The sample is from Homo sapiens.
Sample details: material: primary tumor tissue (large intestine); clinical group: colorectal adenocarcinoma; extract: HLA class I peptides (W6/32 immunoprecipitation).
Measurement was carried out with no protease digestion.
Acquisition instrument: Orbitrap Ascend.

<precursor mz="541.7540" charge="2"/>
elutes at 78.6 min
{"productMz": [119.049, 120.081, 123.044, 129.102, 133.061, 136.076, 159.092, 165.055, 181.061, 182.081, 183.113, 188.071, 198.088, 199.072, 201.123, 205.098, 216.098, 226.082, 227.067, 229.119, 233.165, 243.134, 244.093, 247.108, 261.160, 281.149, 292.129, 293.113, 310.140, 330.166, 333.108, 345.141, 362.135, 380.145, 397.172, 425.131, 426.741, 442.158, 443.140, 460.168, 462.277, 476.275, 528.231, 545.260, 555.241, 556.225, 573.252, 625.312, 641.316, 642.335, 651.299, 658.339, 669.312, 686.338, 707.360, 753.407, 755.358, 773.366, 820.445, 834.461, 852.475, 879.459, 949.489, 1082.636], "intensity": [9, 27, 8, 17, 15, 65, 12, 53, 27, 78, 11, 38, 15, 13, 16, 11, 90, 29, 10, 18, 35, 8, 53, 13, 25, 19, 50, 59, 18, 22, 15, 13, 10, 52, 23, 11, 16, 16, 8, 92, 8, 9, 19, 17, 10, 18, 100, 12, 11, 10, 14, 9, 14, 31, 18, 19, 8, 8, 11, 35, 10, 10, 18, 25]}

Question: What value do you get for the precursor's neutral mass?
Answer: From (m/z − 1.00728) × 2 we get 1081.493 Da.

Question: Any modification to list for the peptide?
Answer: The answer is no.

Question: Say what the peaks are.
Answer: 182.081 y(1), 310.140 y(2), 397.172 y(3), 244.093 b(2), 345.141 b(3), 460.168 b(4), 573.252 b(5), 686.338 b(6), 773.366 b(7), 292.129 y(2)-H2O, 293.113 y(2)-NH3, 380.145 y(3)-NH3, 226.082 b(2)-H2O, 227.067 b(2)-NH3, 442.158 b(4)-H2O, 443.140 b(4)-NH3, 555.241 b(5)-H2O, 556.225 b(5)-NH3, 669.312 b(6)-NH3, 755.358 b(7)-H2O, 216.098 a(2), 545.260 a(5), 658.339 a(6), 183.113 int. LS-H2O, 201.123 int. LS, 229.119 int. DI, 330.166 int. TDI, 136.076 Y immonium

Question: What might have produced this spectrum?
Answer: NETDILSQY
Confidence in the match: 0.99
Alternative assignments: none close

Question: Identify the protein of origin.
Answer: Metastasis-associated protein MTA2 (MTA2, O94776), residues 112 to 120.

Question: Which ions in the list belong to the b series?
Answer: b2, b3, b4, b5, b6 and b7.